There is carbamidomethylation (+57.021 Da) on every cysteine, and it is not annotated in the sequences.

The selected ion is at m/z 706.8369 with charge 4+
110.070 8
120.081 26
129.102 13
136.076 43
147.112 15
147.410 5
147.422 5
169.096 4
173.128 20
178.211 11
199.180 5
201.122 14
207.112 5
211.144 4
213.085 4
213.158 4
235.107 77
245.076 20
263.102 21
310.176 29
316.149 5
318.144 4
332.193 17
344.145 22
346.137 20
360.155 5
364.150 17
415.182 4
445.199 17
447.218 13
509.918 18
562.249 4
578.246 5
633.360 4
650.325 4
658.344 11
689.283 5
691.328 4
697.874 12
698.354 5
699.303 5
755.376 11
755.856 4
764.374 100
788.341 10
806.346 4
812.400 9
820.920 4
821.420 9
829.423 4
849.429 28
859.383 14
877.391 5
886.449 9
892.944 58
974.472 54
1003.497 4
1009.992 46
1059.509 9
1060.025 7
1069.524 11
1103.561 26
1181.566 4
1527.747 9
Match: DFTVDEVAYSGLPDFVKELHDN(deam)GQK
Probability correct: 95%
Modifications: deamidation on N22 | Chemical formula: C126H186N30O44 | Calculated mass: 2823.3239 Da | Precursor error: -1.9 ppm | Explained intensity: 83% | Backbone bonds with an ion: 18 of 24 | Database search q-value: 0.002 | Observed mass: 2823.318 Da
Fragment annotation: [(110.070, "imm(H)"), (120.081, "imm(F)"), (129.102, "y1-H2O"), (136.076, "imm(Y)"), (147.112, "y1"), (173.128, "internal TV-CO"), (201.122, "internal TV"), (211.144, "internal LP"), (213.085, "internal PD"), (235.107, "a2"), (245.076, "internal DE"), (263.102, "b2"), (316.149, "internal TVD"), (332.193, "y3"), (344.145, "internal VDE"), (346.137, "b3-H2O"), (360.155, "internal PDF"), (364.150, "b3"), (415.182, "internal DEVA"), (445.199, "internal TVDE"), (447.218, "y4"), (509.918, "y13 3+"), (562.249, "y5"), (578.246, "b5"), (658.344, "y11 2+"), (689.283, "b6-H2O"), (699.303, "y6"), (755.376, "y13-H2O 2+"), (755.856, "y13-NH3 2+"), (764.374, "y13 2+"), (788.341, "b7-H2O"), (806.346, "b7"), (812.400, "y7"), (820.920, "y14 2+"), (849.429, "y15 2+"), (859.383, "b8-H2O"), (877.391, "b8"), (892.944, "y16 2+"), (974.472, "y17 2+"), (1009.992, "y18 2+"), (1069.524, "y9"), (1181.566, "y21 2+"), (1527.747, "y13")]

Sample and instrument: The sample: run type: standard; material: synthetic tryptic peptide pool. MS instrument: Orbitrap Fusion ETD | fragmentation: HCD. Sample: chemically synthesised peptides.